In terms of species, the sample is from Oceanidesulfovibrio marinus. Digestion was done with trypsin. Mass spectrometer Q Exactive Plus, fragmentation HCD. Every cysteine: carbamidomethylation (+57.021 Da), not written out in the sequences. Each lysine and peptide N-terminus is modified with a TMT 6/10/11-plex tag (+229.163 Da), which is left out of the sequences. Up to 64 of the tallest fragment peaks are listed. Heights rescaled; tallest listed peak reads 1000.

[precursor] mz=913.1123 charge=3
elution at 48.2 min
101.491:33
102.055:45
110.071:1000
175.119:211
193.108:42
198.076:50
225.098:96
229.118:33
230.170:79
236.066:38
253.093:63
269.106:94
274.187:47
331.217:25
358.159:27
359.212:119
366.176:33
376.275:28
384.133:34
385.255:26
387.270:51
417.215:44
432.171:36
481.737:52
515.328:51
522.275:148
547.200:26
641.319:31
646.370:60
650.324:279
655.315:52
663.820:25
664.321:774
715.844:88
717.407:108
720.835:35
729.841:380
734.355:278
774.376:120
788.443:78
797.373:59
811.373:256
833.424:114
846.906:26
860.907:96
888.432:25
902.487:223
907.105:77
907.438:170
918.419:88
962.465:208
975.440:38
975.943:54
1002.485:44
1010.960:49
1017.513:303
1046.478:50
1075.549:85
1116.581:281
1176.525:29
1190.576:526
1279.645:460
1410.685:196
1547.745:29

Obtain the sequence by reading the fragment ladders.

Neutral precursor mass: 2736.315 Da, from m/z 913.1123 at charge 3+.

y ions, from the C-terminus, starting at water plus a proton (19.018):
y1 175.119: +156.101 = R
y2 274.187: +99.068 = V
y3 387.270: +113.083 = L/I
y4 515.328: +128.058 = Q
y5 646.370: +131.042 = M
y6 717.407: +71.037 = A
y7 788.443: +71.036 = A
y8 902.487: +114.044 = N
y9 1017.513: +115.026 = D
y10 1116.581: +99.068 = V
y11 1279.645: +163.064 = Y
y12 1410.685: +131.040 = M
y13 1547.745: +137.060 = H
Gap from the last y ion to MH+: 1189.58 = a gap (residues unknown)

b fragments, read from the N-terminus, starting with one proton (1.007):
b1 359.212: +358.205 = E with the terminal +229.16
b2 522.275: +163.063 = Y
b4 734.355: +212.080 = possibly D + P
b5 833.424: +99.069 = V
b6 962.465: +129.041 = E
b7 1075.549: +113.084 = L/I
b8 1190.576: +115.027 = D

From these steps alone: EY[gap 212.080]VELDHMYVDNAAMQLVR. Read L as L or I.

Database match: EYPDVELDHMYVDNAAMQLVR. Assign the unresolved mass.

PD accounts for the 212.080 gap (calc. 212.080).
Total: 2736.309 Da calculated, 2736.315 Da from the precursor.

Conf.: confident, 99%
Peak annotations:
110.071: imm(H)
664.321: b(9)(2+)
1190.576: b(8)
1279.645: y(11)
729.841: b(10)(2+)
1017.513: y(9)
1116.581: y(10)
734.355: b(4)
811.373: b(11)(2+)
902.487: y(8)
175.119: y(1)
962.465: b(6)
1410.685: y(12)
907.438: precursor-NH3(3+)
522.275: b(2)
774.376: y(13)(2+)
359.212: b(1)
833.424: b(5)
717.407: y(6)
225.098: int. DH-CO
860.907: b(12)(2+)
269.106: int. HM
918.419: b(13)(2+)
1075.549: b(7)
230.170: cleaved tag
788.443: y(7)
907.105: precursor-H2O(3+)
253.093: int. DH
646.370: y(5)
975.943: b(14)(2+) M+1
655.315: b(9)-H2O(2+)
387.270: y(3)
515.328: y(4)
1046.478: b(16)(2+)
1010.960: b(15)(2+)
274.187: y(2)
102.055: imm(E)
1002.485: y(17)(2+)
975.440: b(14)(2+)
432.171: int. HMY
720.835: b(10)-H2O(2+)
384.133: int. DHM
229.118: int. VE
366.176: int. LDH
1547.745: y(13)
358.159: int. ELD
547.200: int. DHMY
888.432: y(15)(2+)
331.217: a(1)